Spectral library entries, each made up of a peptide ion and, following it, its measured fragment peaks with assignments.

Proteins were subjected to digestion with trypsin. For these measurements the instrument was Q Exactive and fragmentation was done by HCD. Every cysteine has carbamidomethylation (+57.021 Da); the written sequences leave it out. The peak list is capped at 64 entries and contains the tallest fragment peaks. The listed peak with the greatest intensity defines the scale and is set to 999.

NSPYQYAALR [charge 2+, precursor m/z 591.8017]
  84.045 96 "immonium Q-NH3"
  84.081 242
  86.097 352 "immonium L/I"
  87.056 181 "a_1"
  88.040 116
  91.970 57
  98.024 73
  99.056 60
  101.071 152 "immonium Q"
  110.072 76
  115.050 304
  120.081 208
  129.066 250
  129.102 594
  130.086 128
  136.076 678 "immonium Y"
  147.113 176
  156.077 51
  157.061 500
  157.097 107 "SP-CO internal"
  158.092 68 "y_1-NH3"
  167.081 123 "SP-H2O internal"
  174.087 836 "a_2"
  175.119 478 "y_1"
  181.097 63
  184.071 59 "b_2-H2O"
  185.056 59 "b_2-NH3"
  185.092 67 "SP internal"
  185.128 52 "AL internal"
  195.076 127
  201.123 66
  202.082 406 "b_2"
  223.108 63
  230.128 49
  233.128 999 "PY-CO internal"
  235.108 53 "YA internal"
  240.134 135
  254.113 116
  261.123 462 "PY internal"
  271.176 71 "y_2-NH3"
  278.150 56
  281.124 81 "b_3-H2O"
  282.108 86 "b_3-NH3"
  288.203 87 "y_2"
  292.129 145 "YQ internal"
  299.134 85 "b_3"
  306.145 52 "YAA internal"
  330.144 78
  342.214 50 "y_3-NH3"
  352.197 64
  359.240 200 "y_3"
  389.182 329 "PYQ internal"
  417.176 76
  430.277 357 "y_4"
  482.748 52 "y_8-NH3²⁺"
  491.261 347 "y_8²⁺"
  560.281 79
  609.299 61
  703.387 63
  704.370 154 "y_6-NH3"
  721.399 916 "y_6"
  884.462 520 "y_7"
  924.501 58
  981.514 568 "y_8"
How sure: confident, 99%

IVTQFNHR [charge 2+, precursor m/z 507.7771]
  72.081 499 "immonium V"
  74.061 90 "immonium T"
  83.061 19
  84.045 92 "immonium Q-NH3"
  84.081 419
  86.097 999 "immonium L/I"
  87.056 47 "immonium N"
  88.040 34
  91.970 36
  101.071 75 "immonium Q"
  101.108 34
  102.055 69
  104.053 23
  110.071 244 "immonium H"
  112.087 23 "immonium R-NH3"
  115.087 22
  119.082 27
  120.081 95 "immonium F"
  129.102 621
  130.086 135
  136.076 204
  141.102 21
  143.118 71
  147.113 196
  157.133 28
  158.092 25 "y_1-NH3"
  159.076 20
  169.097 34
  171.113 36
  171.149 61
  173.092 20
  173.128 36 "VT-CO internal"
  175.119 157 "y_1"
  183.113 21 "VT-H2O internal"
  183.149 24
  185.128 23
  185.165 193 "a_2"
  186.087 22
  186.124 26
  187.108 34
  187.144 19
  197.128 28
  199.180 87
  200.139 31
  201.123 42 "VT internal"
  212.103 22 "TQ-H2O internal"
  213.087 22
  213.160 44 "b_2"
  214.119 19
  215.139 44
  223.108 40
  226.119 40
  226.155 27
  227.175 21
  228.134 26
  230.113 31 "TQ internal"
  244.165 71
  258.145 31
  260.197 26
  278.154 19
  312.177 21 "y_2"
  573.287 32 "y_4"
  788.425 20
  802.396 42 "y_6"
How sure: probable, 85%

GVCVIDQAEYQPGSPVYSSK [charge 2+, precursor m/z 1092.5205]
  157.097 112 "b_2"
  169.097 45
  169.133 154 "PV-CO internal"
  181.097 46
  197.128 127 "PV internal"
  204.086 24
  213.160 27 "VI internal"
  216.134 48 "y_2-H2O"
  226.118 337 "QP internal"
  229.118 28 "ID internal"
  232.111 294 "VC-CO internal"
  234.145 195 "y_2"
  242.113 105 "PGS internal"
  244.093 100 "DQ internal"
  260.106 293 "VC internal"
  280.165 52
  289.133 44 "a_3"
  292.129 57 "YQ internal"
  297.192 87
  315.129 63 "DQA internal"
  317.127 824 "b_3"
  321.176 308 "y_3"
  325.187 473
  329.146 51 "QAE internal"
  339.166 29 "PGSP internal"
  339.203 48
  345.195 28
  357.176 56 "IDQ internal"
  360.192 77 "PVY internal"
  373.190 55 "CVI internal"
  388.201 96 "a_4"
  410.240 51
  416.196 328 "b_4"
  430.212 72
  438.235 123 "PGSPV internal"
  447.223 62 "SPVY internal"
  484.240 372 "y_4"
  488.216 102 "CVID internal"
  501.286 55 "a_5"
  521.271 23
  527.228 28
  529.278 96 "b_5"
  549.268 51
  573.305 41
  601.295 94 "PGSPVY internal"
  607.235 24
  626.294 28 "b_6-H2O"
  662.349 47 "y_6-H2O"
  680.361 534 "y_6"
  688.327 52
  767.392 71 "y_7"
  824.415 60 "y_8"
  843.402 49 "b_8"
  903.456 76 "y_9-H2O"
  921.466 999 "y_9"
  1032.500 145 "y_10-NH3"
  1212.586 94 "y_11"
  1341.631 49 "y_12"
  1342.638 69 "y_12 iso1"
  1412.665 60 "y_13"
  1413.672 75 "y_13 iso1"
  1655.753 28 "y_15"
  1656.756 78
  1769.823 41
How sure: confident, 99%

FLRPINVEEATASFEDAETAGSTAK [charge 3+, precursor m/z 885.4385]
  183.076 236 "EA-H2O internal"
  183.149 390 "PI-CO internal"
  187.071 173 "DA internal"
  197.128 156
  200.139 136 "y_2-H2O"
  201.087 204 "EA internal"
  201.123 303 "y_2-NH3"
  204.134 186
  207.113 440 "SF-CO internal"
  211.144 248 "PI internal"
  213.087 269
  213.160 174
  214.119 216 "NV internal"
  218.150 261 "y_2"
  223.108 207
  226.118 246
  228.134 195 "IN internal"
  229.118 192 "VE internal"
  233.128 358
  233.165 188 "a_2"
  235.107 302 "SF internal"
  242.113 281
  245.076 203 "ED internal"
  259.092 266 "EE internal"
  261.123 179
  266.113 276
  270.145 171
  277.118 234 "FE internal"
  284.124 492
  319.197 293 "y_3"
  325.187 326 "PIN internal"
  389.181 260
  395.156 246
  406.230 418 "y_4"
  417.260 418 "b_3"
  420.757 306 "b_7²⁺"
  463.251 869 "y_5"
  485.279 534 "b_8²⁺"
  534.288 462 "y_6"
  549.801 952 "b_9²⁺"
  585.318 376 "b_10²⁺"
  626.838 441 "b_11-H2O²⁺"
  627.397 191 "b_5"
  635.336 827 "y_7"
  648.357 237
  705.872 164 "b_13-H2O²⁺"
  741.440 706 "b_6"
  764.375 576 "y_8"
  812.514 174 "a_7"
  835.415 545 "y_9"
  840.508 655 "b_7"
  950.442 933 "y_10"
  969.552 783 "b_8"
  1061.473 212 "y_11-H2O"
  1070.600 170 "a_9"
  1079.484 999 "y_11"
  1098.593 578 "b_9"
  1169.637 351 "b_10"
  1226.549 347 "y_12"
  1227.544 352 "y_12 iso1"
  1253.669 208
  1271.680 205
  1313.584 732 "y_13"
  1384.635 303
How sure: confident, 99%

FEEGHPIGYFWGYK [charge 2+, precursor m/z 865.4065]
  119.049 38
  120.081 777 "immonium F"
  129.102 441 "y_1-H2O"
  130.065 280
  130.086 397 "y_1-NH3"
  136.076 737 "immonium Y"
  147.113 608 "y_1"
  159.091 357 "immonium W"
  167.093 314 "GH-CO internal"
  173.128 37
  175.119 62
  178.061 89
  183.113 35
  183.149 204 "PI-CO internal"
  185.092 36
  193.097 120 "GY-CO internal"
  195.087 256 "GH internal"
  211.144 121 "PI internal"
  212.118 859
  221.092 77 "GY internal"
  235.119 65 "HP internal"
  240.113 317
  241.082 36
  244.109 135 "WG internal"
  249.123 351 "a_2"
  268.165 137 "PIG internal"
  277.118 287 "b_2"
  292.165 61 "y_2-H2O"
  296.135 80
  306.120 140 "EGH-H2O internal"
  310.176 303 "y_2"
  315.130 35
  324.130 236 "EGH internal"
  333.141 65
  367.197 480 "y_3"
  368.161 119 "GYF internal"
  369.155 298
  391.176 64 "FWG internal"
  403.233 155
  407.167 122
  425.179 103
  431.228 125 "PIGY internal"
  498.198 165
  550.301 82
  553.277 460 "y_4"
  554.237 111 "GYFW internal"
  572.246 999 "a_5"
  578.297 146 "PIGYF internal"
  582.232 55 "b_5-H2O"
  600.241 527 "b_5"
  634.816 34
  700.343 181 "y_5"
  764.377 97 "PIGYFW internal"
  810.379 71 "b_7"
  821.397 83
  863.408 61 "y_6"
  920.431 235 "y_7"
  1002.468 79 "a_9"
  1030.457 72 "b_9"
  1033.517 65 "y_8"
  1034.518 83 "y_8 iso1"
  1130.565 777 "y_9"
  1131.569 788 "y_9 iso1"
  1177.534 90 "b_10"
How sure: confident, 99%

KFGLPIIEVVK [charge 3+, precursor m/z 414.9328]
  86.097 999 "immonium L/I"
  89.060 55
  91.971 42
  102.055 45 "immonium E"
  102.092 59
  110.071 39
  120.081 226 "immonium F"
  123.117 197
  129.102 224 "y_1-H2O"
  130.086 118 "y_1-NH3"
  133.086 60
  136.076 55
  143.094 118
  143.118 40
  145.050 34
  147.113 231 "y_1"
  157.133 32
  159.092 31
  171.149 30
  175.119 121
  181.133 51
  183.149 100 "LP-CO internal"
  184.133 73
  185.165 119
  193.139 51
  197.128 82
  197.164 32
  199.180 77 "II-CO internal"
  201.123 72 "EV-CO internal"
  202.107 210
  211.144 87 "LP internal"
  213.159 30
  215.139 59 "IE-CO internal"
  216.123 36
  227.175 27 "II internal"
  228.170 30 "y_2-H2O"
  229.118 73 "EV internal"
  243.134 206 "IE internal"
  246.155 52
  246.181 179 "y_2"
  268.165 28 "GLP internal"
  284.185 42
  284.683 88
  309.204 43
  342.202 116 "IEV internal"
  345.249 90 "y_3"
  358.212 41
  384.735 37
  418.281 52 "a_4"
  432.233 55
  446.276 335 "b_4"
  456.282 44 "y_4-H2O"
  474.292 109 "y_4"
  485.284 43
  515.333 62 "a_5"
  533.283 38
  543.328 114 "b_5"
  565.325 36
  587.376 170 "y_5"
  604.318 31
  617.402 52
  628.418 47 "a_6"
  656.413 76 "b_6"
  700.458 27 "y_6"
How sure: confident, 99%